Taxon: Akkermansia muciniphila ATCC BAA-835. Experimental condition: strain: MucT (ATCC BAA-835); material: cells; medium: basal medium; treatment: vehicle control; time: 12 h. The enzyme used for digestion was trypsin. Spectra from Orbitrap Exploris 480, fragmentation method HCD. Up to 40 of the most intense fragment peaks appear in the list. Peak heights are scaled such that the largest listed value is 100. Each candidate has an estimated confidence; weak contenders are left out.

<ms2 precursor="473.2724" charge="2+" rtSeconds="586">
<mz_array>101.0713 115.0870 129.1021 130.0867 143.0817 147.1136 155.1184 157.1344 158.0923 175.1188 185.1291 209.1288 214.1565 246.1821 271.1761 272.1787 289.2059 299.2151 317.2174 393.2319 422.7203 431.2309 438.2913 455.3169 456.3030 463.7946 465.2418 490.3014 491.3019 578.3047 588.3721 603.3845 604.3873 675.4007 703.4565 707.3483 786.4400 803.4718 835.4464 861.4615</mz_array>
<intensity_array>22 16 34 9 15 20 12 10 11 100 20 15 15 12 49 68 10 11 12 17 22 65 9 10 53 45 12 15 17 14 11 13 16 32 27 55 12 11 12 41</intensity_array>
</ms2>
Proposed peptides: {"AAQSGTIAVK": 0.99}
Chemical formula: C40H72N12O14
Theoretical neutral mass: 944.5291 Da
Matched intensity: 23%
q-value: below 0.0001
Species: Akkermansia muciniphila
Precursor neutral mass: 944.530 Da
Marked peaks:
101.0713 imm(Q)
115.0870 a2
129.1021 y1-18
130.0867 y1-17
143.0817 b2
147.1136 y1
246.1821 y2
317.2174 y3
393.2319 y8-18^2+
588.3721 y6
675.4007 y7
786.4400 y8-17
803.4718 y8